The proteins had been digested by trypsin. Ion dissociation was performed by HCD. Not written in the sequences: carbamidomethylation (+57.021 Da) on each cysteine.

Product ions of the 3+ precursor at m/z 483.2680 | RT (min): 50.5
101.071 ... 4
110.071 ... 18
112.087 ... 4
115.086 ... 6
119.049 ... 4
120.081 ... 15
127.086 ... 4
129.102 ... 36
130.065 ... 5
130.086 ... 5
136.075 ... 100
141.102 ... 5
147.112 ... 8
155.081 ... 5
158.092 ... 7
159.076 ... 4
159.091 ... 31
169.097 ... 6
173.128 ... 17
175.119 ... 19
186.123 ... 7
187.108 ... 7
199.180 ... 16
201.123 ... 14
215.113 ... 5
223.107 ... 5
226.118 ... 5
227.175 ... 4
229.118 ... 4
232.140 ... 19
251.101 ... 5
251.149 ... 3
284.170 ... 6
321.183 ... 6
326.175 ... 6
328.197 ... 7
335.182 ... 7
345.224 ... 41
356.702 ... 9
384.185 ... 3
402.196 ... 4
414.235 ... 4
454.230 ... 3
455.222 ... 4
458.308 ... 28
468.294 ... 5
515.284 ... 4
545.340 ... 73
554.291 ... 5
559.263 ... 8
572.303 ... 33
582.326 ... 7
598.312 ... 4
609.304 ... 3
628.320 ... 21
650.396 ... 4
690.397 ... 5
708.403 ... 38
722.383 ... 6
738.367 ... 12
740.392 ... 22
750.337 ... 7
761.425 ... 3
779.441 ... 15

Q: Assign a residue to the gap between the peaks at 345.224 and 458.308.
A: The gap is 113.084, which matches leucine or isoleucine (L/I), residue mass 113.084.

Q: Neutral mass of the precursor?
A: Subtract 1.00728 from the m/z and multiply the result by 3: 1446.782 Da.

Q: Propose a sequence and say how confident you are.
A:
- TGKDLGPAYSILGR (0.99)

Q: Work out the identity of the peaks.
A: 112.087 immonium R-NH3, 127.086 internal-GP-CO, 136.075 immonium Y, 141.102 internal-PA-CO, 155.081 internal-GP, 158.092 y1-NH3, 159.076 b2, 169.097 internal-PA, 173.128 internal-SI-CO, 175.119 y1, 186.123 internal-GK, 199.180 internal-IL-CO, 201.123 internal-SI, 215.113 y2-NH3, 223.107 internal-YS-CO, 226.118 internal-GPA, 227.175 internal-IL, 229.118 internal-DL, 232.140 y2, 251.101 internal-YS, 326.175 b7-H2O^2, 328.197 y3-NH3, 335.182 b7^2, 345.224 y3, 384.185 b4-H2O, 402.196 b4, 414.235 internal-GKDL, 458.308 y4, 515.284 b5, 545.340 y5, 554.291 b6-H2O, 572.303 b6, 690.397 y6-H2O, 708.403 y6, 722.383 b8-H2O, 740.392 b8, 761.425 y7-H2O, 779.441 y7

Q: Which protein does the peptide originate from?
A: Ciliary microtubule associated protein 1A (CIMAP1A, Q96PU9), residues 79 to 92.

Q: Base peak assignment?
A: Peak m/z 136.075 -> immonium Y: the immonium ion of tyrosine.

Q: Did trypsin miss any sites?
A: 1 skipped, after K3.